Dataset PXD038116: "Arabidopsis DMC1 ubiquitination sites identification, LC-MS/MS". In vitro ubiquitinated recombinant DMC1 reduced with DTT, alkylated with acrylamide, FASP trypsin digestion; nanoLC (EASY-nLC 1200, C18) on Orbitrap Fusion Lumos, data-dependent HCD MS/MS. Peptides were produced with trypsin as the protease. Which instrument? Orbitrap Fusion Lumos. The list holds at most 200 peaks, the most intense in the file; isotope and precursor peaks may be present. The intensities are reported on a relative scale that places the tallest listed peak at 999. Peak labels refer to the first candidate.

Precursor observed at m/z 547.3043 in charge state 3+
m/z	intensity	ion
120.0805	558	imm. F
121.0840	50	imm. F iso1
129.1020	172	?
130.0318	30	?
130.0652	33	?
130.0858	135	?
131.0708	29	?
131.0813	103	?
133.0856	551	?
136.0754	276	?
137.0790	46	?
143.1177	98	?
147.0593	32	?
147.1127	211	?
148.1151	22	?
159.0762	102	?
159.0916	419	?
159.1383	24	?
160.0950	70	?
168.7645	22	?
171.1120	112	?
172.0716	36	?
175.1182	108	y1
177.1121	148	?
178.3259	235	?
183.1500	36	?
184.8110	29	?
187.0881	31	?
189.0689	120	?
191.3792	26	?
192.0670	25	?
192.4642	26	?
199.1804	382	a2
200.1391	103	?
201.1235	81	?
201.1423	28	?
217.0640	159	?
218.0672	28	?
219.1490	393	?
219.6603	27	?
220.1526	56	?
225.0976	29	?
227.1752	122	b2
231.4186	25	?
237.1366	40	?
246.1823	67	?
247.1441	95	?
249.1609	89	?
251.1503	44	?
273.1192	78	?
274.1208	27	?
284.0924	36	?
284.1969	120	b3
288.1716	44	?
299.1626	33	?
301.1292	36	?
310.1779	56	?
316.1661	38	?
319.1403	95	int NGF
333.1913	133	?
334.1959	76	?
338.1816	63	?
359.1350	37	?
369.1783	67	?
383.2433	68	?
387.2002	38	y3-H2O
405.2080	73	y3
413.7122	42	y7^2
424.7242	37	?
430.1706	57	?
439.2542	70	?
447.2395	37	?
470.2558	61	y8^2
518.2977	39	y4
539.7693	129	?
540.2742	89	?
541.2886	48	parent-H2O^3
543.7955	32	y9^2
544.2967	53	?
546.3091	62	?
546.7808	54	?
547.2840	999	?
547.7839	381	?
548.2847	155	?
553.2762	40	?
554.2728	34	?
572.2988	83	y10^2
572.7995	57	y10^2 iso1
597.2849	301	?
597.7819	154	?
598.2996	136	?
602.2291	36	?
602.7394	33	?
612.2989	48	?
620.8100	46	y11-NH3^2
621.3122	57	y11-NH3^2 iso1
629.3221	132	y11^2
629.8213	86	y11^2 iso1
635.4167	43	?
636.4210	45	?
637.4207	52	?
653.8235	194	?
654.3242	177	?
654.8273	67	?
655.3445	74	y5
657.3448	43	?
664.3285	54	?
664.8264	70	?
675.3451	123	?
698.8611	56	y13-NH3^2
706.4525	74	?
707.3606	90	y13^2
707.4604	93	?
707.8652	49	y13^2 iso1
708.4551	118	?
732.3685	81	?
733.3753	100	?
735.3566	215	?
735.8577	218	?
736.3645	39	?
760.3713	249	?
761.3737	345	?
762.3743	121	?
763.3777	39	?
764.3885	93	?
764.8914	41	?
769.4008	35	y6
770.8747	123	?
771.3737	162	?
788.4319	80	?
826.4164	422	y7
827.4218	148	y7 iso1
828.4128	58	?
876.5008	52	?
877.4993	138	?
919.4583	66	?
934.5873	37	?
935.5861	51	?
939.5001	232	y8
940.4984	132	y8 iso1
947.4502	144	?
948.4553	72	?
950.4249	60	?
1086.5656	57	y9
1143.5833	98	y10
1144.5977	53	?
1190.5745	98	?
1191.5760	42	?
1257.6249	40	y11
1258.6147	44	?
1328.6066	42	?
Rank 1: ILGVNGFIGNHLTER
Match probability: 0.99
Modified residues: none; Theoretical neutral mass: 1638.8842 Da; Cleavages seen: 12 of 14; Peptide ends: one end was not made by the enzyme